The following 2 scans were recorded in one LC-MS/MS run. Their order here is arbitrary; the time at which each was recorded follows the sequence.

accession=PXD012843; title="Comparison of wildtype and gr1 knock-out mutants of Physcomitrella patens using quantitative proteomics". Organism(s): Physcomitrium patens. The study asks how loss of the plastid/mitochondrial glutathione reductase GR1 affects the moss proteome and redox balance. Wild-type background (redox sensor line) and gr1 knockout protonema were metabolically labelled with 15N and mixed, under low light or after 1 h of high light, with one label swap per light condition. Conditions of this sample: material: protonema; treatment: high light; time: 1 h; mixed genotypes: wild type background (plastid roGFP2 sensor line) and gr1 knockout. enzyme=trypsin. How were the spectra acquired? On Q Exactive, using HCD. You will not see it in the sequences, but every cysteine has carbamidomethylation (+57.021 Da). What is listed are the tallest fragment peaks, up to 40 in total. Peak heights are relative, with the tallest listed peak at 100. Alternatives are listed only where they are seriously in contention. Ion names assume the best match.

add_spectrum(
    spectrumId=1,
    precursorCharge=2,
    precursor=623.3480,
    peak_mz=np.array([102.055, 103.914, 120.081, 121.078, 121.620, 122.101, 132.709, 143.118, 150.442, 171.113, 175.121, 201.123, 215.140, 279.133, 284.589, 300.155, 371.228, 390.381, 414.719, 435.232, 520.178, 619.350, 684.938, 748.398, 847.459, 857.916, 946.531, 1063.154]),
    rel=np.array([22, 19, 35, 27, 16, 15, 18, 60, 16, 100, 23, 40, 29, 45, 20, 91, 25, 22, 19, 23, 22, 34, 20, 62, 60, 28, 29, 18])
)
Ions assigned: y2 at 279.133, y3 at 435.232, y5 at 619.350, y6 at 748.398, y7 at 847.459, y8 at 946.531, b2 at 171.113, b3 at 300.155, a2 at 143.118, immonium E at 102.055
Peptide: VAEVVEALRPY (confidence 99%)
RT: 133.9 min

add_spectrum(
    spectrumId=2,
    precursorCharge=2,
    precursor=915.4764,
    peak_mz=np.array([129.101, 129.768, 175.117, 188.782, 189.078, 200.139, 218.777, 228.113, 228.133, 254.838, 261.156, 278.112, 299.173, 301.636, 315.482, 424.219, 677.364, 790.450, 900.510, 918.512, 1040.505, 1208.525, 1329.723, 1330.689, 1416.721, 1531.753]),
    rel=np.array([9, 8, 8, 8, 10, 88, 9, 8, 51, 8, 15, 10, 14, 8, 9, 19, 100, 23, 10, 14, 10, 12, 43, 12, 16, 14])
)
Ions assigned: y2 at 261.156, y3 at 424.219, y6 at 677.364, y7 at 790.450, y8 at 918.512, y12 at 1329.723, y14 at 1531.753, b2 at 228.133, b3 at 299.173, b10 at 1040.505, y1-H2O at 129.101, a2 at 200.139, internal-YN at 278.112
Peptide: NIADSPTNVQLPGVYNK (confidence 99%)
RT: 135.5 min